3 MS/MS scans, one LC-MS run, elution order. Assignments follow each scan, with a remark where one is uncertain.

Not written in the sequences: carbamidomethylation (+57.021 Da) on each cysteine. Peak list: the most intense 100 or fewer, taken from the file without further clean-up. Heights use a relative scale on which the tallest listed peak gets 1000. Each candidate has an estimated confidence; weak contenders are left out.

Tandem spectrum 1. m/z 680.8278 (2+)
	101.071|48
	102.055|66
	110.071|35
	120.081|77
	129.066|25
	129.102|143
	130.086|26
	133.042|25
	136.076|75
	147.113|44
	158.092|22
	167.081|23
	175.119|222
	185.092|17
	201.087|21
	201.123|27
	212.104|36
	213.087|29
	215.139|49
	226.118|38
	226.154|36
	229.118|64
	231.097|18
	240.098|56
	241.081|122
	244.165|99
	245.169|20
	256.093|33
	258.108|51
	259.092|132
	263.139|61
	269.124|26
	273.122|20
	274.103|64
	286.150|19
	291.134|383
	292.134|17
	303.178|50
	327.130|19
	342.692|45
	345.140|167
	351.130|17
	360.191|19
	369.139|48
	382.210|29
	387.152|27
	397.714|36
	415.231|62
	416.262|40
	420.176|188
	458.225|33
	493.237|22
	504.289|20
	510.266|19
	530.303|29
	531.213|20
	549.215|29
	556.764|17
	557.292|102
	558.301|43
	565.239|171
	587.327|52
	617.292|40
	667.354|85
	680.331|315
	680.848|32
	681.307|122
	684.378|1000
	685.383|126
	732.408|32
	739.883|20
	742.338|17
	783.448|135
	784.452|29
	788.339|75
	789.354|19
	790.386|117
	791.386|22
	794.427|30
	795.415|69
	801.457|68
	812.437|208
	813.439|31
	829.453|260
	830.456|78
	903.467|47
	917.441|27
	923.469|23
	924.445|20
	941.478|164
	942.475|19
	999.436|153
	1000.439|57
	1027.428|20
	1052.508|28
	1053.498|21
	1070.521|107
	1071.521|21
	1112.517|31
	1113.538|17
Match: (+27.99)-YVEEQPGNLQR
How sure: medium
Other contenders: none in contention
Observed mass: 1359.641 Da
Peak assignments: 101.071 imm. Q, 102.055 imm. E, 136.076 imm. Y, 158.092 y1-NH3+, 175.119 y1+, 201.123 int VE-CO, 226.118 int QP, 229.118 int VE, 231.097 int EE-CO, 240.098 int EQ-H2O, 241.081 int EE-H2O, 258.108 int EQ, 259.092 int EE, 263.139 a2+, 269.124 int PGN, 273.122 b2-H2O+, 286.150 y2-NH3+, 291.134 b2+, 292.134 b2+ 13C, 303.178 y2+, 342.692 y6++, 369.139 int EEQ-H2O, 382.210 int PGNL, 387.152 int EEQ, 416.262 y3+, 420.176 b3+, 510.266 int PGNLQ, 530.303 y4+, 531.213 b4-H2O+, 549.215 b4+, 587.327 y5+, 667.354 y6-NH3+, 684.378 y6+, 685.383 y6+ 13C, 795.415 y7-NH3+, 812.437 y7+, 813.439 y7+ 13C, 923.469 y8-H2O+, 924.445 y8-NH3+, 941.478 y8+, 942.475 y8+ 13C, 1052.508 y9-H2O+, 1053.498 y9-NH3+, 1070.521 y9+, 1071.521 y9+ 13C

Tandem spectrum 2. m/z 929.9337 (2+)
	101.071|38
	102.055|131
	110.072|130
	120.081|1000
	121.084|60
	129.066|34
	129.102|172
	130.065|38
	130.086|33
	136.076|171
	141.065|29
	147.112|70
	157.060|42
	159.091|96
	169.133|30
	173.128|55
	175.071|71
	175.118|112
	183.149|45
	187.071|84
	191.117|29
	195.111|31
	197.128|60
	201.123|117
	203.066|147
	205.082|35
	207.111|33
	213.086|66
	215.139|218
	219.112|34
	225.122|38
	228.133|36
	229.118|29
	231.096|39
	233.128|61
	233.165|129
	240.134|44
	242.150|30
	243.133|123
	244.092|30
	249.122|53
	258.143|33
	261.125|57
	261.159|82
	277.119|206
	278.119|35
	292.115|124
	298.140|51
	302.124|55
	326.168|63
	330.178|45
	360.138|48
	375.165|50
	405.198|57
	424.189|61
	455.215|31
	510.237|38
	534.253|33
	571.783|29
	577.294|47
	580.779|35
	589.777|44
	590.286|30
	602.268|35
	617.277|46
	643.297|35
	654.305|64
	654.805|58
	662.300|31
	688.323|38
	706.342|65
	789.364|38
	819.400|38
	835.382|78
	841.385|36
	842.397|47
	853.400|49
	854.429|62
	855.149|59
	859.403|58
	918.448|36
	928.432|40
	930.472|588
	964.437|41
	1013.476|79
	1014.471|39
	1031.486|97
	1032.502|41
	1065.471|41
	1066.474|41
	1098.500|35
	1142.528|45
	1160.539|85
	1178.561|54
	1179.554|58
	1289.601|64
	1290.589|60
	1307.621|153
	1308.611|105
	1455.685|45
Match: ELTEEKETAFEFLSS(+27.99)A
How sure: fairly high
Other contenders: none in contention
Formula: C82H123N17O32; Monoisotopic mass: 1857.8520 Da; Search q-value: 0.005; Protein match: Malate dehydrogenase, cytoplasmic (Mdh1, P14152); Observed mass: 1857.853 Da; Order taken from the database: E1-L2, T3-E5, K6-E7, T8-A9, S15-A16
Peak assignments: 102.055 a1+, 120.081 imm. F, 121.084 imm. F 13C, 173.128 int LS-CO, 175.071 int SS(+27.99)-CO, 187.071 y2-H2O+, 191.117 int AF-CO, 201.123 int LS, 203.066 int SS(+27.99), 205.082 y2+, 213.086 int TE-H2O, 215.139 a2+, 219.112 int AF, 225.122 b2-H2O+, 231.096 int TE, 233.165 int FL-CO, 240.134 int EK-H2O, 243.133 b2+, 249.122 int FE-CO, 258.143 int EK, 261.159 int FL, 277.119 int FE, 278.119 int FE 13C, 292.115 y3+, 326.168 b3-H2O+, 360.138 int TEE, 405.198 y4+, 424.189 int FEF, 455.215 b4-H2O+, 534.253 y5-H2O+, 580.779 b10-H2O++, 589.777 b10++, 602.268 b5+, 654.305 b11++, 654.805 b11++ 13C, 819.400 b14-NH3++, 841.385 b7-H2O+, 859.403 b7+, 1013.476 b9-H2O+, 1014.471 b9-H2O+ 13C, 1031.486 b9+, 1160.539 b10-H2O+, 1178.561 b10+, 1289.601 b11-H2O+, 1290.589 b11-NH3+, 1307.621 b11+

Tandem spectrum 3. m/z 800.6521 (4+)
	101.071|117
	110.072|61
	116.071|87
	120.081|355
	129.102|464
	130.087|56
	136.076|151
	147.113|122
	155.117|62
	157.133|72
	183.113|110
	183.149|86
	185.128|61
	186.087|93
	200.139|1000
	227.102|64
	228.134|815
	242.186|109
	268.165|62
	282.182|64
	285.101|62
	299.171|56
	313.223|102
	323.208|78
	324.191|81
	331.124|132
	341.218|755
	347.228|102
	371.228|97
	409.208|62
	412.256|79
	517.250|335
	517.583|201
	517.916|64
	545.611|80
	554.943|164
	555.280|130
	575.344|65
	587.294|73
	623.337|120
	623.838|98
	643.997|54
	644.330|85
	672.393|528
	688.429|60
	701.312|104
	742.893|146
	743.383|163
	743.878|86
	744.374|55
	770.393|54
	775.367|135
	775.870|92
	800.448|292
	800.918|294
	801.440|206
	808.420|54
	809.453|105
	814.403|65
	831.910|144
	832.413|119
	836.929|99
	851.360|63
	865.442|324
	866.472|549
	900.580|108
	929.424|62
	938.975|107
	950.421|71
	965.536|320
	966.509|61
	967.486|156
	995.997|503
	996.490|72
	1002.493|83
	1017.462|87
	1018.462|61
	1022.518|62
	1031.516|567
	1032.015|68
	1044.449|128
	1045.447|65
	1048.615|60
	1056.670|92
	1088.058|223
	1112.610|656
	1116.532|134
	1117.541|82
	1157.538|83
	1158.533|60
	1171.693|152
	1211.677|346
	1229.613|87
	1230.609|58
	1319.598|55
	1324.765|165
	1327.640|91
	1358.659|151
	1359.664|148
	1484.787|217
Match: M(+15.99)HAAYIRPGGVHQDLPLGLLDDIYEFS(+27.99)K
How sure: medium
Other contenders: none in contention
Observed mass: 3198.579 Da
Peak assignments: 101.071 imm. Q, 110.072 imm. H, 120.081 imm. F, 129.102 y1-H2O+, 130.087 y1-NH3+, 136.076 imm. Y, 147.113 y1+, 285.101 b2+, 409.208 y3+, 517.250 b14+++, 517.583 b14+++ 13C, 517.916 b14+++ 13C2, 554.943 b15+++, 555.280 b15+++ 13C, 587.294 b16+++, 643.997 b18+++, 644.330 b18+++ 13C, 701.312 y5+, 775.367 b14++, 775.870 b14++ 13C, 814.403 y6+, 831.910 b15++, 832.413 b15++ 13C, 929.424 y7+, 1044.449 y8+, 1045.447 y8+ 13C, 1157.538 y9+, 1158.533 y9+ 13C, 1327.640 y11+

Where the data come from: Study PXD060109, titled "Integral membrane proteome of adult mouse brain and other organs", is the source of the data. Source species: Mus musculus. Sample conditions: genotype: wild type; material: heart; extract: integral membrane fraction (carbonate-extracted); time: adult. Digestion of the proteins employed trypsin.